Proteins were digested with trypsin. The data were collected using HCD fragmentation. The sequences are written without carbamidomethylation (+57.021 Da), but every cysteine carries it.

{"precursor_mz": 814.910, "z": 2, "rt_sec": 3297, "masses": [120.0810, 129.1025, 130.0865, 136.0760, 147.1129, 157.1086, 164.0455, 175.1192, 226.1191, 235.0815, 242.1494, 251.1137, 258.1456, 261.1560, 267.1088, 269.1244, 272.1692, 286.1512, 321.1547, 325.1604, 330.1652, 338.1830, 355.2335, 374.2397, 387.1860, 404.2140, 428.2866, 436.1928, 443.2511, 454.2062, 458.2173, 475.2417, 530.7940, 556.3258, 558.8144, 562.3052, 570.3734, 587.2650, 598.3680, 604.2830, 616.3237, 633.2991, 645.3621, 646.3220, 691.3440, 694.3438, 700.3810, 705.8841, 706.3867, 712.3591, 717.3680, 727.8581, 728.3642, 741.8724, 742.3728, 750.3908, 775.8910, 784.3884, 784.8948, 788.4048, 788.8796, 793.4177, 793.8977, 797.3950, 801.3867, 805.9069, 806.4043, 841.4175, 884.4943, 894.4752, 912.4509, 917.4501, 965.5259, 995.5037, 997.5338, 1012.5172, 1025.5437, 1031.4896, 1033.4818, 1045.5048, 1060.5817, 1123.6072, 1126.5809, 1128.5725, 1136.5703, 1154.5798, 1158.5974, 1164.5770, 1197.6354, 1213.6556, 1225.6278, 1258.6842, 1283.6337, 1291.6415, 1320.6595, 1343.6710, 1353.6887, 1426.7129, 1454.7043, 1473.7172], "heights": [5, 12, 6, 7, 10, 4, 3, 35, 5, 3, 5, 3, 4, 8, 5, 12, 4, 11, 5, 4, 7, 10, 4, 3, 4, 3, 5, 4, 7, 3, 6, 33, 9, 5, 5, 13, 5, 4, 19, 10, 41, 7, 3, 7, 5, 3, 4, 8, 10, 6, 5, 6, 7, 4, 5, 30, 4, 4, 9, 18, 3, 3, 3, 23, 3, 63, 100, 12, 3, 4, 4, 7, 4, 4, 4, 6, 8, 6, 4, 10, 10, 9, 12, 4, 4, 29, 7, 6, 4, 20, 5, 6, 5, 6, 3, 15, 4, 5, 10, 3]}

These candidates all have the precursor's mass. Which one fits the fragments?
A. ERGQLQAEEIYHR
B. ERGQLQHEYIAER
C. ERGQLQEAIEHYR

Candidate C. Compare the matched b and y ions: 13 for A, 9 for B and 20 for C.

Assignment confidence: 0.99
Identified fragments: [(136.0760, "immonium Y"), (157.1086, "y1-H2O"), (175.1192, "y1"), (242.1494, "internal QL"), (267.1088, "internal EH"), (269.1244, "b2-NH3"), (286.1512, "b2"), (321.1547, "y2-NH3"), (325.1604, "b3-H2O"), (338.1830, "y2"), (454.2062, "b4-NH3"), (458.2173, "y3-NH3"), (475.2417, "y3"), (604.2830, "y4"), (646.3220, "b11^2+"), (717.3680, "y5"), (727.8581, "b12^2+"), (728.3642, "b12^2+ isotope"), (741.8724, "y12-NH3^2+"), (742.3728, "y12-NH3^2+ isotope"), (750.3908, "y12^2+"), (788.4048, "y6"), (805.9069, "precursor-H2O^2+"), (806.4043, "precursor-NH3^2+"), (841.4175, "b7"), (912.4509, "b8"), (917.4501, "y7"), (1025.5437, "b9"), (1045.5048, "y8"), (1126.5809, "a10"), (1136.5703, "b10-H2O"), (1154.5798, "b10"), (1158.5974, "y9"), (1291.6415, "b11"), (1343.6710, "y11"), (1426.7129, "a12"), (1454.7043, "b12")]